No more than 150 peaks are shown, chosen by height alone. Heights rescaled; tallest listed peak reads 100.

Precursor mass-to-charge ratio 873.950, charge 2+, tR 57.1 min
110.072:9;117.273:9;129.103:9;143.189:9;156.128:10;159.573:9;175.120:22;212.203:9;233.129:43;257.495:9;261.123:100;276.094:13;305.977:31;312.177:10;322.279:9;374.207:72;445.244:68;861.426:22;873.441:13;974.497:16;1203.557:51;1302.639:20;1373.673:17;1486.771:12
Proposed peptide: (+26.02)-YAIAVNDLGTEYVHR 90%
Modified residues: an acetaldehyde adduct on the N-terminus; Explained intensity: 78%; Taxon: Homo sapiens
Annotation: 110.072 = immonium H, 175.120 = y1, 233.129 = a2, 261.123 = b2, 312.177 = y2, 374.207 = b3, 445.244 = b4, 861.426 = y7, 974.497 = y8, 1203.557 = y10, 1302.639 = y11, 1373.673 = y12, 1486.771 = y13

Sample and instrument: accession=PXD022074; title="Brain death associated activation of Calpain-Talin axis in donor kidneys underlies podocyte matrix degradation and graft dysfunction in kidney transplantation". Sample from Homo sapiens. Sample conditions: run type: fraction series; material: kidney cortex biopsy, pooled; fraction: gel slice 12. Digestion enzyme: trypsin. What were the spectra measured on? Q Exactive HF.